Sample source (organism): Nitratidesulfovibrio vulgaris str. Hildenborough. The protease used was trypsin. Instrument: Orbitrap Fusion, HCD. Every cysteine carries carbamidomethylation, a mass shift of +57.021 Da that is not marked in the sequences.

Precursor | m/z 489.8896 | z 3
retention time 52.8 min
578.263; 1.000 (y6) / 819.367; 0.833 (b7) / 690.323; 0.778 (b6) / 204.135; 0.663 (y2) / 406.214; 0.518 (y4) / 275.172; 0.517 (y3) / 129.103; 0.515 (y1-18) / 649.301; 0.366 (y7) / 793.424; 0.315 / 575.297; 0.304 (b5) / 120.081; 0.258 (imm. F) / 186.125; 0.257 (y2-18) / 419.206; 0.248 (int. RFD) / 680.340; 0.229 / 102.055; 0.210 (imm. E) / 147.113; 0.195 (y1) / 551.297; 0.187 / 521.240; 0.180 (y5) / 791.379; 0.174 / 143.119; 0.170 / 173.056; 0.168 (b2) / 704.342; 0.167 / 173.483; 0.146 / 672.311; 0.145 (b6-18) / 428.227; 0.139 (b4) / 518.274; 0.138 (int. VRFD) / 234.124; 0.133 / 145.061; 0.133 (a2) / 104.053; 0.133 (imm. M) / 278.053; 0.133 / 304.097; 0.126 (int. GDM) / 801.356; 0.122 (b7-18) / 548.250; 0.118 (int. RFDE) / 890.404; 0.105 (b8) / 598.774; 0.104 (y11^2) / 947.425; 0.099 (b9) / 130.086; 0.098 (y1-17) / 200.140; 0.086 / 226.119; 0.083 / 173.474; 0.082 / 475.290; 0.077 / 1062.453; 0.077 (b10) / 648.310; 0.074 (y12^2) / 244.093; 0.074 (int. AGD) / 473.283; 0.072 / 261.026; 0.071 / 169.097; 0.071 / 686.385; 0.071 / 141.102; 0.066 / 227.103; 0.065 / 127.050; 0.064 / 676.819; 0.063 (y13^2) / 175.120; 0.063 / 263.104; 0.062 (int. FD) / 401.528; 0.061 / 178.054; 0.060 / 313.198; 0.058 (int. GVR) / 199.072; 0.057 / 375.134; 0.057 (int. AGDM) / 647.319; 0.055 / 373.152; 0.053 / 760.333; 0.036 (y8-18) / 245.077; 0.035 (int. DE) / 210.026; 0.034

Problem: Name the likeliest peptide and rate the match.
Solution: DGVRFDEAGDMAGK (0.99)

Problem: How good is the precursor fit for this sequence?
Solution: +0.7 ppm, based on a calculated m/z of 489.8893.

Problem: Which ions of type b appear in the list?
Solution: b2, b4, b5, b6, b7, b8, b9 and b10.